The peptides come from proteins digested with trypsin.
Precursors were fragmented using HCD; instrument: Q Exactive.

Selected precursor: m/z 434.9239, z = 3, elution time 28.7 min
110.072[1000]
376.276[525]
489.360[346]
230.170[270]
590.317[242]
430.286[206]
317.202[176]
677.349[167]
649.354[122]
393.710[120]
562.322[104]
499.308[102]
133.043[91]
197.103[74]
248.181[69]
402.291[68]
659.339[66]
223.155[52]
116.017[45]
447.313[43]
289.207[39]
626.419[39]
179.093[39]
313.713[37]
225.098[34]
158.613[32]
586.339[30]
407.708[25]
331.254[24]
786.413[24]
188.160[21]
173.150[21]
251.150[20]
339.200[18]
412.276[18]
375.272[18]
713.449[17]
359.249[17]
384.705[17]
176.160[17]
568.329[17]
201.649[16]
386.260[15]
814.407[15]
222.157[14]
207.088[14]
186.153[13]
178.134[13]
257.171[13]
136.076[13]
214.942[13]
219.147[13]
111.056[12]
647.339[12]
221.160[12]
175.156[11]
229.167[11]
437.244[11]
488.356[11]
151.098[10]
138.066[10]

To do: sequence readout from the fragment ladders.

Converting the precursor at m/z 434.9239 (3+) to neutral mass gives 1301.750 Da.

With water plus a proton (19.018) as the starting point, the y ladder from the C-terminus reads:
y1 376.276: +357.258 = K(+229.16)
y2 489.360: +113.084 = L/I
y3 626.419: +137.059 = H
y4 713.449: +87.030 = S
Gap between the last y ion and the whole peptide (MH+): 589.31 = residues not identified by this step

b ions read from the N-terminal end; the starting point is a proton (1.007):
b1 317.202: +316.195 = S with the terminal +229.16
b2 430.286: +113.084 = L/I
b3 590.317: +160.031 = C(+57.02)
b4 677.349: +87.032 = S
b5 814.407: +137.058 = H
From the final b ion to the whole peptide (MH+ minus water): 470.34 = a mass that would fit K(+229.16) + L/I

The match is the peptide [TMT6plex]-SLC[Carbamidomethyl]SHIK[TMT6plex]. Its calculated mass is 1301.753 Da. Telling L from I takes more than these masses.

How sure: 0.99
Fragment annotation: y(1) = 376.276, y(2) = 489.360, y(3) = 626.419, y(3)++ = 313.713, y(4) = 713.449, y(5)++ = 437.244, b(1) = 317.202, b(2) = 430.286, b(3) = 590.317, b(4) = 677.349, b(5) = 814.407, b(5)++ = 407.708, y(1)-NH3 = 359.249, b(2)-H2O = 412.276, b(4)-H2O = 659.339, a(1) = 289.207, a(2) = 402.291, a(3) = 562.322, a(4) = 649.354, a(5) = 786.413, int. SH-CO = 197.103, int. SH-H2O = 207.088, int. HI-CO = 223.155, int. SH = 225.098, int. HI = 251.150, H immonium = 110.072, C(cam) immonium = 133.043, tag ion = 230.170